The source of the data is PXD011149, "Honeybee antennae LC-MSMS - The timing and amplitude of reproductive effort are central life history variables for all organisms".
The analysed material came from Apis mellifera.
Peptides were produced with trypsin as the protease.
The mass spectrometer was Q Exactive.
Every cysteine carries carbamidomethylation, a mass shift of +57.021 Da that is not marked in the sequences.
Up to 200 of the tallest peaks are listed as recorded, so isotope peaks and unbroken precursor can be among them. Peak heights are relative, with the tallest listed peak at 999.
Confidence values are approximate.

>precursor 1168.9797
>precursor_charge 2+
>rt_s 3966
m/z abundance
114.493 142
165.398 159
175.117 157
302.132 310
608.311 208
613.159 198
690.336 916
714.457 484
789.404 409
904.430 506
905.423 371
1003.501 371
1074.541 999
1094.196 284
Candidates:
1. MADENGDDDNWAVDVSEEAVR, 90%
Modified residues: none
Elemental formula: C94H141N27O41S
Theoretical neutral mass: 2335.9499 Da
Precursor error: -2.2 ppm
Explained intensity: 67%
Bond coverage: 6 of 20
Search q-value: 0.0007
From protein: Eukaryotic translation initiation factor 5 (408979, A0A7M7R362)
Position in protein: 208-228
Organism: Apis mellifera
Precursor neutral mass: 2335.945 Da
Order not shown by the fragments: M1-W11, S16-V20
Labelled peaks: y1 (175.117), internal-DVS (302.132), y6 (690.336), y7 (789.404), y8 (904.430), y9 (1003.501), y10 (1074.541)